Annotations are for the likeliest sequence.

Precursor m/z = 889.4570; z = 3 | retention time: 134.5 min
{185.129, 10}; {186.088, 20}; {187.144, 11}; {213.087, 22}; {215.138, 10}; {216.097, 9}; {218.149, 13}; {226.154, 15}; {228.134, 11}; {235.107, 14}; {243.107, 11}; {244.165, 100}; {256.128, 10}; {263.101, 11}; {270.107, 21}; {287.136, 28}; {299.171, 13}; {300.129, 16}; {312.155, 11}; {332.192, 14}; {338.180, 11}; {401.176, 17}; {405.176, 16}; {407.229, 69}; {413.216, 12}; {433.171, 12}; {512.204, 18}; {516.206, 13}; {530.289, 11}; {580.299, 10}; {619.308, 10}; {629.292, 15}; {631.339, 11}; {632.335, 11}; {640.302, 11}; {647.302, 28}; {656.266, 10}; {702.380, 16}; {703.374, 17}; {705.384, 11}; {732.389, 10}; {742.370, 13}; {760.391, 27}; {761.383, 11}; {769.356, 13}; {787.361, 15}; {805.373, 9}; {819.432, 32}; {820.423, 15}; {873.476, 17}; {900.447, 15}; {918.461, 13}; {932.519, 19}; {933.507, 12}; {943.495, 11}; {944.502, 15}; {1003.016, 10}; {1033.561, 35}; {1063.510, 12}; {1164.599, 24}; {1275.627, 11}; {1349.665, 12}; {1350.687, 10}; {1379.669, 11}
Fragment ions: {"y(2) +PK": 244.165, "y(3) +Y": 407.229, "y(6) +NAI": 705.384, "y(7) +N": 819.432, "y(8) +I": 932.519, "y(9) +T": 1033.561, "y(10) +M": 1164.599, "y(12) +GQ": 1349.665, "b(3) +SAP": 256.128, "b(8)": 805.373, "b(9) +L": 918.461, "y(2)-18": 226.154, "y(11)-17": 1275.627, "b(8)-18": 787.361, "b(9)-18": 900.447, "a(3)": 228.134, "int PDG": 270.107, "int ANT": 287.136, "int IAN": 299.171, "int NNA": 300.129, "int NTGQ": 401.176, "int PDGY": 433.171, "int PDGYTL": 647.302}
Possible identities: {"SAPDGYTLLIANTGQMTINNAIYPK": "good"}
PTMs: none | Elemental formula: C118H188N30O38S | Monoisotopic mass: 2665.3422 Da | Mass error: +2.6 ppm | From protein: Extra-cytoplasmatic solute receptor (bug, Q1LFC4) | Protein positions: 112-136 | Measured neutral mass: 2665.349 Da | Order not shown by the fragments: S1-P3, D4-L8, I10-T13, G14-Q15, N20-I22, P24-K25

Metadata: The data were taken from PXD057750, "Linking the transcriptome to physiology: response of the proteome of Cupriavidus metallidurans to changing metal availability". Origin (species): Cupriavidus metallidurans CH34. Sample conditions: medium: Tris-buffered mineral salt medium with sodium gluconate. The digest was prepared with trypsin. Mass spectrometer Orbitrap Exploris 480, fragmentation HCD.